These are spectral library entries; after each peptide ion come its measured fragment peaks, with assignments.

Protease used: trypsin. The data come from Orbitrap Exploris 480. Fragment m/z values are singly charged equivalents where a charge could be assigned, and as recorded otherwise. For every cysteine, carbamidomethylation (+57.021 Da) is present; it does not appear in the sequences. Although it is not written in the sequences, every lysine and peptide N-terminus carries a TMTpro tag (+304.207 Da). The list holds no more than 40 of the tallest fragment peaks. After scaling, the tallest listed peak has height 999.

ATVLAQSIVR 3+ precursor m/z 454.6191
120.080|93
123.786|43
136.075|174
141.282|44
157.133|91
175.119|296 "y1"
181.639|87
200.103|57 "int. AQ"
227.079|446
238.662|85
245.147|41
256.821|46
257.160|73 "y2-NH3"
265.380|41
269.123|51
270.320|44
271.154|45
274.187|107 "y2"
305.214|63 "tag ion"
306.523|49
323.224|182
355.375|48
376.251|343 "b1"
387.271|116 "y3"
431.000|48
436.576|45
459.288|310 "b2-H2O"
474.302|425 "y4"
477.297|883 "b2"
489.336|56
548.372|228 "a3"
558.357|92 "b3-H2O"
576.367|999 "b3"
584.349|58 "y5-H2O"
585.333|56 "y5-NH3"
602.360|385 "y5"
673.398|603 "y6"
689.450|243 "b4"
786.482|175 "y7"
938.754|47
Confidence in the match: 99%